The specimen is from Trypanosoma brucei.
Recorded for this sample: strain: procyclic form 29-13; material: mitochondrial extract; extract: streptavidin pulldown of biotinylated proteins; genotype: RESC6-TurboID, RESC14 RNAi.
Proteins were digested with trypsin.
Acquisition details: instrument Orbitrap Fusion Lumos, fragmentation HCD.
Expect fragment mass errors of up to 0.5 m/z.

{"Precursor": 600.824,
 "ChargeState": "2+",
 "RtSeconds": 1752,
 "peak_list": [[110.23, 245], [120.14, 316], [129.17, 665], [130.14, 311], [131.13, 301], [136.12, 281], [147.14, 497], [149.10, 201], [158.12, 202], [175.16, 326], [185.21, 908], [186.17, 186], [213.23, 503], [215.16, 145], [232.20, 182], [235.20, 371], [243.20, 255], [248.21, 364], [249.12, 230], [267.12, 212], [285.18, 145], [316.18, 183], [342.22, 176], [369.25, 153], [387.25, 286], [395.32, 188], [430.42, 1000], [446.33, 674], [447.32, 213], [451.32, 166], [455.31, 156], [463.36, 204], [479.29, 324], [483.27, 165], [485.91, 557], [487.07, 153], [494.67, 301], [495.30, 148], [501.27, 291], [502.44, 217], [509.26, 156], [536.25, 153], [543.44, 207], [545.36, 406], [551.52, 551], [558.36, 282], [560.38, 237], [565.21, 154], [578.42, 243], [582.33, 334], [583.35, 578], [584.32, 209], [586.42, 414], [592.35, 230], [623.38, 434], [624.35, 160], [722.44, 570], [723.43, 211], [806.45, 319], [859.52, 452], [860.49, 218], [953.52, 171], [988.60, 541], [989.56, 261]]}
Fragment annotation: {"y1": 147.14, "y2": 248.21, "y3": 395.32, "y4": 509.26, "y5": 623.38, "y6": 722.44, "y7": 859.52, "y7++": 430.42, "y8": 988.60, "y9++": 551.52, "b2": 213.23, "b3": 342.22, "b4": 479.29, "b5": 578.42, "b7": 806.45, "b8": 953.52, "y1-H2O": 129.17, "b5-H2O": 560.38, "a2": 185.21, "a4": 451.32, "Imm-H": 110.23, "Imm-F": 120.14, "y5 iso1": 624.35, "y6 iso1": 723.43, "y7 iso1": 860.49, "y8 iso1": 989.56}
Match: VLEHVNNFTK (99%)
Modified residues: none | Calculated monoisotopic mass: 1199.6299 Da | Share of listed intensity explained: 50% | Bonds covered: 9 of 9 | Source protein: Lipoyl synthase, mitochondrial (Tb10.61.1530, Q388A7) | Protein's organism: Trypanosoma brucei | Neutral mass: 1199.633 Da | Residues the ladder does not order: none